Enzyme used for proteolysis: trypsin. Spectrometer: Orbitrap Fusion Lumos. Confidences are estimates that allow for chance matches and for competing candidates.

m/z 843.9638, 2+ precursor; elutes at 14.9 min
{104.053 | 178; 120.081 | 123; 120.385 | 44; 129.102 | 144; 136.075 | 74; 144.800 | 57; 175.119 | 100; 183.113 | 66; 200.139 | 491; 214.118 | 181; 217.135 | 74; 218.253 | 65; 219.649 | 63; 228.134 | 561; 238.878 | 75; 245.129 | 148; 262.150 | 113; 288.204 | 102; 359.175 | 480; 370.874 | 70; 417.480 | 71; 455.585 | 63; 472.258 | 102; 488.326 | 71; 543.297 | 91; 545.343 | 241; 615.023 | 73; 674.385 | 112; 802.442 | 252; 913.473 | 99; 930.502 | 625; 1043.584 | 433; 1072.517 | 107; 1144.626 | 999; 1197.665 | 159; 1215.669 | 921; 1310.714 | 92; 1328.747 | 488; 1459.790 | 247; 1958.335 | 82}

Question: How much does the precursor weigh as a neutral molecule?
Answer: 1685.913 Da, obtained as 2 × (m/z − 1.00728).

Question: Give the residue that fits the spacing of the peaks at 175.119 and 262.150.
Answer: With a residue mass of 87.032, serine (S) matches the gap of 87.031.

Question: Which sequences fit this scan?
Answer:
1. NLMLATLQQEGLLSR [very high]

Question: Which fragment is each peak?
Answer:
immonium M	104.05
y1	175.12
a2	200.14
b2	228.13
y2-NH3	245.13
y2	262.15
b3	359.18
b4	472.26
b5	543.30
y5	545.34
y6	674.39
y7	802.44
y8-NH3	913.47
y8	930.50
y9	1043.58
y10	1144.63
y11-H2O	1197.67
y11	1215.67
y12	1328.75
y13	1459.79

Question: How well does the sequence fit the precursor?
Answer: By calculation the m/z is 843.9640, which means an error of -0.2 ppm.

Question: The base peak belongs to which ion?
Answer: Identity of m/z 1144.626: y10 - the last 10 residues (TLQQEGLLSR), charge 1+.